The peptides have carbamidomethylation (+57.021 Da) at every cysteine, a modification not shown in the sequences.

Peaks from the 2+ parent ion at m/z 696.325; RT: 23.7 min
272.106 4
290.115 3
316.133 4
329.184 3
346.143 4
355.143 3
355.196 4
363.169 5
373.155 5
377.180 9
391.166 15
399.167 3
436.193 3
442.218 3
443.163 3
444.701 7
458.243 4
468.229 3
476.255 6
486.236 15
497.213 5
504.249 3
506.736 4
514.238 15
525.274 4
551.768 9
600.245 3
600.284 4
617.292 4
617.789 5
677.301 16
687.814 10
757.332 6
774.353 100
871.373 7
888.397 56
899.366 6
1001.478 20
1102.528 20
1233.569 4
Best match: GTMTLNPYHSDR, high
Formula: C58H90N18O20S
Bond coverage: 8 of 11
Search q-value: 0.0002
Annotated peaks: b3-18 = 272.106; b3 = 290.115; int TLN = 329.184; a4 = 363.169; b4-18 = 373.155; y3 = 377.180; b4 = 391.166; y7-17^2 = 436.193; y7^2 = 444.701; a5 = 476.255; b5-18 = 486.236; y4-17 = 497.213; b5 = 504.249; y4 = 514.238; y9^2 = 551.768; int PYHSD = 600.245; b6-18 = 600.284; y10^2 = 617.292; y10^2 M+1 = 617.789; y5 = 677.301; prec-17^2 = 687.814; y6-17 = 757.332; y6 = 774.353; y7-17 = 871.373; y7 = 888.397; y8 = 1001.478; y9 = 1102.528; y10 = 1233.569

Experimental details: The material is from Adineta vaga. Sample conditions: material: whole animal soluble protein extract. Enzyme used for proteolysis: trypsin. Mass spectrometer used: timsTOF Pro.